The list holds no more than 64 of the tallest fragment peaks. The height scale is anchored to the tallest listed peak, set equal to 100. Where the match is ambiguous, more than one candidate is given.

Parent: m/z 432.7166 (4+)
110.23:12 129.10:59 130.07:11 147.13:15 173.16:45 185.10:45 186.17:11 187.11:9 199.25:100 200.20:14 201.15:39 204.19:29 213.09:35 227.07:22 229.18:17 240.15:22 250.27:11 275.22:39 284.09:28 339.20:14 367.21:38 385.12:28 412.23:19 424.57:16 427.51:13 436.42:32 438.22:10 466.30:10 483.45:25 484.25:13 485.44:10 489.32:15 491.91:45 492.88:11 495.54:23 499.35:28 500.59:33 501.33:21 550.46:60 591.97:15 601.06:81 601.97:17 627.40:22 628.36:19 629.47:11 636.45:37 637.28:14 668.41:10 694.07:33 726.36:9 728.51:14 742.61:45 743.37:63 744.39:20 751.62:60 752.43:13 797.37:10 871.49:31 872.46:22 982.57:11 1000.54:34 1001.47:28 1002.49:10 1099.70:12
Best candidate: LLS(fo)DATVEKDESHAGK [0.85]; or something else [0.15]
Chemical formula: C72H118N20O29
Calculated mass: 1726.8374 Da
Precursor mass error: -0.0 ppm
Explained intensity: 55%
Cleavages seen: 14 of 15
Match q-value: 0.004
Order not fixed by the main ion series: none
Matched peaks: y1 (147.13); y2 (204.19); y3 (275.22); y4 (412.23); y5 (499.35); y5^2+ (250.27); y6 (628.36); y7 (743.37); y8 (871.49); y8^2+ (436.42); y9 (1000.54); y10 (1099.70); y10^2+ (550.46); y10^3+ (367.21); y11^2+ (601.06); y12^2+ (636.45); y13^2+ (694.07); y14^2+ (751.62); b7 (728.51); y1-H2O (129.10); y7-NH3 (726.36); y11-H2O^2+ (591.97); y12-H2O^2+ (627.40); a2 (199.25); immonium H (110.23); y7 isotope (744.39); y8 isotope (872.46)

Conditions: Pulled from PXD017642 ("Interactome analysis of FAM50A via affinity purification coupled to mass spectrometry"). The sample was taken from Homo sapiens. The sample: strain: HEK-293T/17; material: cells, whole-cell extract; extract: streptavidin affinity purification, on-bead tryptic digest. The protease here was trypsin. Instrument: Orbitrap Fusion (fragmentation by HCD). Fragments were measured at unit resolution, so match them within 0.5 m/z.